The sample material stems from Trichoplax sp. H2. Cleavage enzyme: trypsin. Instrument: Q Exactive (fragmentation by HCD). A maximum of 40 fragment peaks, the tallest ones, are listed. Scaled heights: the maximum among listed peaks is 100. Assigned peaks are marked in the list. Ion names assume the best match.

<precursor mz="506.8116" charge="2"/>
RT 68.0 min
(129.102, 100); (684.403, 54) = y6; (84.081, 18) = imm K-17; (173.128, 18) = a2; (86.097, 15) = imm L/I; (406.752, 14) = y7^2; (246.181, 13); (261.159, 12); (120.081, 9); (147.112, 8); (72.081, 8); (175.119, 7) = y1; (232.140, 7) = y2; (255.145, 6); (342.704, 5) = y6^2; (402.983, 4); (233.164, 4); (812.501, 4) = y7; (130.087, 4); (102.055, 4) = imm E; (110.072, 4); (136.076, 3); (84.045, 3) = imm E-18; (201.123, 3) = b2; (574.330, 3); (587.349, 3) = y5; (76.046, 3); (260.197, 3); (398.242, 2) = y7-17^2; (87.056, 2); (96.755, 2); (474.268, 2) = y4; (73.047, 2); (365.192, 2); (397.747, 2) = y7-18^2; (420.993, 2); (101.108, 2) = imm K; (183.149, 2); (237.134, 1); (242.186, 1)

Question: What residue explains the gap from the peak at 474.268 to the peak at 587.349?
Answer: They sit 113.081 apart, and that matches leucine or isoleucine (L/I) (residue mass 113.084).

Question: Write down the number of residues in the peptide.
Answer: The peptide is 9 residues long.

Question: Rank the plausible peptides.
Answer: SIKPIIEGR (confidence 99%)

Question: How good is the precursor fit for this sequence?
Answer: m/z (calc) = 506.8111; error = +1.0 ppm.

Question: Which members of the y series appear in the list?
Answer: y1, y2, y4, y5, y6 and y7.